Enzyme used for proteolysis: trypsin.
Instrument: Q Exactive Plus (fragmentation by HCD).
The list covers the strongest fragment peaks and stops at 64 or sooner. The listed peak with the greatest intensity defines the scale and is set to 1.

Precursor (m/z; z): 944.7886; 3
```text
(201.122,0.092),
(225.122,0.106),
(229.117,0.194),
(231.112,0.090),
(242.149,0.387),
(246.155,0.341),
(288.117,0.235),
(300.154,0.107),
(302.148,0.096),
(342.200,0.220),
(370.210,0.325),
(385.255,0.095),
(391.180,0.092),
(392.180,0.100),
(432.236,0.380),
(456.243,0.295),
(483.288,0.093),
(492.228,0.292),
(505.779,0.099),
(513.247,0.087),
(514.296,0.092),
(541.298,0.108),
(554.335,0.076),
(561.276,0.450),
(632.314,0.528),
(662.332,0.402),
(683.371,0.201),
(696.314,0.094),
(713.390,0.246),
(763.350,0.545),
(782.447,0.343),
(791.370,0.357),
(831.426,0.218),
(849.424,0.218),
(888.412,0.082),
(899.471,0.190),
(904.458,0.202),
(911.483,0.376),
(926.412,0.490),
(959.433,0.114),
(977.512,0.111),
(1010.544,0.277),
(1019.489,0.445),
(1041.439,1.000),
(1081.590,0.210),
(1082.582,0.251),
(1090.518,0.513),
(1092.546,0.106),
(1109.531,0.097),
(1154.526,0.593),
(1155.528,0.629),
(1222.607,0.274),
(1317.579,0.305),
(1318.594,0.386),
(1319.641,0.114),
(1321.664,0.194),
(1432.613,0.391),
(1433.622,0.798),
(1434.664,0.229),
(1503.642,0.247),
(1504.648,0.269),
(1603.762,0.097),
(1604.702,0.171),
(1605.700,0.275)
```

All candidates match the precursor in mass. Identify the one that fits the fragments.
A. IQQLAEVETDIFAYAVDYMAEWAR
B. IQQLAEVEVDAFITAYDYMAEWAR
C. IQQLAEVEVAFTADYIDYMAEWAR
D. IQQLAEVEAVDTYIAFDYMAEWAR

C = IQQLAEVEVAFTADYIDYMAEWAR. Matched ions (b and y): 14 for A, 15 for B, 21 for C and 15 for D.

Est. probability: 99%
Peak identities: 201.122 = internal-EV-CO | 225.122 = b_2-NH3 | 229.117 = internal-EV | 242.149 = b_2 | 246.155 = y_2 | 288.117 = internal-TAD | 300.154 = internal-AEV | 370.210 = b_3 | 392.180 = internal-DYI | 432.236 = y_3 | 483.288 = b_4 | 554.335 = b_5 | 561.276 = y_4 | 632.314 = y_5 | 683.371 = b_6 | 763.350 = y_6 | 782.447 = b_7 | 911.483 = b_8 | 926.412 = y_7 | 1010.544 = b_9 | 1041.439 = y_8 | 1081.590 = b_10 | 1154.526 = y_9 | 1155.528 = y_9 13C | 1317.579 = y_10 | 1318.594 = y_10 13C | 1432.613 = y_11 | 1503.642 = y_12 | 1504.648 = y_12 13C | 1604.702 = y_13 | 1605.700 = y_13 13C